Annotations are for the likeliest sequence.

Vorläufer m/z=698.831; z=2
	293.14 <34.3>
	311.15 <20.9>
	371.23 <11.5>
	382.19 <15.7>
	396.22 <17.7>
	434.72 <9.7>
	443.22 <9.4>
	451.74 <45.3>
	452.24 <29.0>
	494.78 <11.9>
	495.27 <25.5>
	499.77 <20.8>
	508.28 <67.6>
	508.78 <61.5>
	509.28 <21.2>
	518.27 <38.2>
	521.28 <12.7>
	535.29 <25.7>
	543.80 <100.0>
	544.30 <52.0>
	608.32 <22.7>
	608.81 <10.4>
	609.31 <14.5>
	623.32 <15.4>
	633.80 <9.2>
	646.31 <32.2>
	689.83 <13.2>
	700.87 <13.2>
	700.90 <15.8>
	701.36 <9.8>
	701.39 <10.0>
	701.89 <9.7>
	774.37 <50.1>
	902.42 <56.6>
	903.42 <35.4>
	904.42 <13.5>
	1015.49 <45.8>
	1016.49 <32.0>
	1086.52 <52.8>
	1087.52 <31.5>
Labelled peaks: {"y2-H2O+": 293.14, "y2+": 311.15, "b3+": 371.23, "y3+": 382.19, "b7++": 451.74, "y4+": 495.27, "b8++": 508.28, "b4+": 518.27, "b9++": 543.80, "b10++": 608.32, "y5+": 623.32, "b5+": 646.31, "p-H2O++": 689.83, "b6+": 774.37, "b7+": 902.42, "b7+ 13C": 903.42, "b8+": 1015.49, "b8+ 13C": 1016.49, "b9+": 1086.52, "b9+ 13C": 1087.52}
Possible sequences:
1. RDVM(+15.99)QQQLAEY: almost certain
Monoisotopic mass: 1395.6453 Da
Cleavages seen: 8 of 10
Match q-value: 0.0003
Protein match: Lamin-B2 (LMNB2, Q03252)
Species: Homo sapiens
Order taken from the database: R1-V3

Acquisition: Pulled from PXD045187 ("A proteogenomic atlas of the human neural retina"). Organism(s): Homo sapiens. Sample details: material: neural retina; clinical group: healthy (no visual impairment). Proteins were digested with chymotrypsin. The peptides were measured on timsTOF Pro 2. Low-resolution MS/MS; allow 0.5 m/z on fragment masses.